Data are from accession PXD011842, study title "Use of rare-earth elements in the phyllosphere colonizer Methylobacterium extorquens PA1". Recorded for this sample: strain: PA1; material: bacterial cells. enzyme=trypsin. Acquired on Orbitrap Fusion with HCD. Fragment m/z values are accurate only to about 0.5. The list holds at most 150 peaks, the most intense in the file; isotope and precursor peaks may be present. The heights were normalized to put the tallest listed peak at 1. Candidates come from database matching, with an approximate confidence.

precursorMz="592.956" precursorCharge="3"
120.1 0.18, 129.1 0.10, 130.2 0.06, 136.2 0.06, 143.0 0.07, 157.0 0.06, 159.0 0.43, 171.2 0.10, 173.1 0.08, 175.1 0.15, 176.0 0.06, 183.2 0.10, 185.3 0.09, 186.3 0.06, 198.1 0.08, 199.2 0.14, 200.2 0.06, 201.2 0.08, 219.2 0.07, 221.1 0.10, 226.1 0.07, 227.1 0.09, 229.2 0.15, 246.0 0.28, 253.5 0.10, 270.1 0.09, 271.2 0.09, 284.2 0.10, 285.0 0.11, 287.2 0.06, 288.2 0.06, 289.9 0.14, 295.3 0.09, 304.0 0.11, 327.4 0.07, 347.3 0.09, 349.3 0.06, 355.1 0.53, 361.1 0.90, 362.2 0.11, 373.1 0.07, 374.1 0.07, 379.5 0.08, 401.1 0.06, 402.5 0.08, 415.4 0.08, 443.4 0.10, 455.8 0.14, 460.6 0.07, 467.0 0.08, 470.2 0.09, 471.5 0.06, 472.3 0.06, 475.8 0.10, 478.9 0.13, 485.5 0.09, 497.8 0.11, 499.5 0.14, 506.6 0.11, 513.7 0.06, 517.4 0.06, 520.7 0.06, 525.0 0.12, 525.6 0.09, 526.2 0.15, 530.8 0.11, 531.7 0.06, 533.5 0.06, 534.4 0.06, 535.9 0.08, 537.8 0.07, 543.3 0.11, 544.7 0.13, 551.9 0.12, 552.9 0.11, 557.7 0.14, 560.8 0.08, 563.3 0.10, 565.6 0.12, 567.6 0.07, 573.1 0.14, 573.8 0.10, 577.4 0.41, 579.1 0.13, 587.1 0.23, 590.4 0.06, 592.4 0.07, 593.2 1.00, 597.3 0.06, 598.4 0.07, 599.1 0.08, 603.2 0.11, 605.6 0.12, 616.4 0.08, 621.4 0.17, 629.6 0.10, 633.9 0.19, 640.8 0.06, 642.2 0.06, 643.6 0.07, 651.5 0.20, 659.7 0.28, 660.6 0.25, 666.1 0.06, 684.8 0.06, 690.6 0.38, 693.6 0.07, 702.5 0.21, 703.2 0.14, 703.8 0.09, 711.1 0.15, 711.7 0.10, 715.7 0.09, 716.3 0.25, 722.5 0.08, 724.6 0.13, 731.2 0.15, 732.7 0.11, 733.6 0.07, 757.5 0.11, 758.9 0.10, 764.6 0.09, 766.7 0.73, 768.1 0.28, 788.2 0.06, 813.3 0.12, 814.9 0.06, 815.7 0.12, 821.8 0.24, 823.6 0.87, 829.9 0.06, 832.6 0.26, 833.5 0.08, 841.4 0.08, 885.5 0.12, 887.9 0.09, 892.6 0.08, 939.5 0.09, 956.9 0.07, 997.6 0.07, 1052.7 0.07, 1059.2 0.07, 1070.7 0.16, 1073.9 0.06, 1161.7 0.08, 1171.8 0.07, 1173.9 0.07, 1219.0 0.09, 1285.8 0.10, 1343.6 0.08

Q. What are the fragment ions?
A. y2+ 361.1; y14++ 823.6; y13++ 766.7; W immonium 159.0; y4+ 577.4; y5+ 690.6; b2+ 246.0; y11++ 659.7; y12++ 716.3; b12++ 651.5; y1+ 175.1; b9++ 478.9; b8+ 885.5; y2+ isotope 362.2; b8++ 443.4; b3+ 347.3; y7+ 892.6; b5+ 616.4; y10+ 1161.7; b5-H2O+ 598.4

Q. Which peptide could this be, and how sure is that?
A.
1. MNTLRPGDAMLTDWR, almost certain

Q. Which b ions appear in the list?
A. b2, b3, b5, b8, b9 and b12.